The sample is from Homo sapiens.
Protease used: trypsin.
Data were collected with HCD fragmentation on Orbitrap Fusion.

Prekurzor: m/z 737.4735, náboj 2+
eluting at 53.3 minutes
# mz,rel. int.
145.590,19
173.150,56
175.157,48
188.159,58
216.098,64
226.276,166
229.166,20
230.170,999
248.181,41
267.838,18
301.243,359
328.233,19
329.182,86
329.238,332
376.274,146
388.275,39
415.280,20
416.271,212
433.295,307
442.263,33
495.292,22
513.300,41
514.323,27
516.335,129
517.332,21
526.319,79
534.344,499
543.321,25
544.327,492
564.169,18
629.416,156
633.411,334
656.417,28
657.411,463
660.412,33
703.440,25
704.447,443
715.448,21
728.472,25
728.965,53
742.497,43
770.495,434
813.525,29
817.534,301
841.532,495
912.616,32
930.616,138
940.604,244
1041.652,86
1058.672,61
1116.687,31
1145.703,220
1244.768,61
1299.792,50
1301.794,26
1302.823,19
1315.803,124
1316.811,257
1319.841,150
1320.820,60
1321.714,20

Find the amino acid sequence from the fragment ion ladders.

For the precursor at m/z 737.4735 in charge state 2+, the neutral mass is 1472.932 Da.

y ladder (C-terminus first), start = water + proton (19.018):
y1 376.274: +357.256 = K(+229.16)
y2 433.295: +57.021 = G
y3 534.344: +101.049 = T
y4 633.411: +99.067 = V
y5 704.447: +71.036 = A
y6 817.534: +113.087 = L/I
y7 930.616: +113.082 = L/I
y8 1058.672: +128.056 = Q
y9 1145.703: +87.031 = S
Remainder from the last y ion to MH+: 328.24 = V with the terminal +229.16

b ladder, read from the N-terminal end, beginning with a proton (1.007):
b1 329.238: +328.231 = V with the terminal +229.16
b2 416.271: +87.033 = S
b3 544.327: +128.056 = Q
b4 657.411: +113.084 = L/I
b5 770.495: +113.084 = L/I
b6 841.532: +71.037 = A
b7 940.604: +99.072 = V
b8 1041.652: +101.048 = T
Difference between MH+ less water and the last b ion: 414.28 = a gap, perhaps G + K(+229.16)

The spectrum matches [+229.1629]-VSQLLAVTGK[+229.1629], whose calculated mass is 1472.933 Da. The masses do not tell L from I, so that choice is not read from the ladders.

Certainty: 0.99
Annotation:
- 376.274: y1 +K[+229.1629]
- 433.295: y2 +G
- 534.344: y3 +T
- 633.411: y4 +V
- 704.447: y5 +A
- 817.534: y6 +L
- 930.616: y7 +L
- 1058.672: y8 +Q
- 1145.703: y9 +S
- 329.238: b1 +[+229.1629]-V
- 416.271: b2 +S
- 544.327: b3 +Q
- 657.411: b4 +L
- 770.495: b5 +L
- 841.532: b6 +A
- 940.604: b7 +V
- 1041.652: b8 +T
- 526.319: b3-H2O
- 301.243: a1
- 388.275: a2
- 516.335: a3
- 629.416: a4
- 742.497: a5
- 728.472: prec-H2O++
- 728.965: prec-NH3++
- 216.098: int(SQ)
- 329.182: int(SQL)
- 442.263: int(SQLL)
- 230.170: intact tag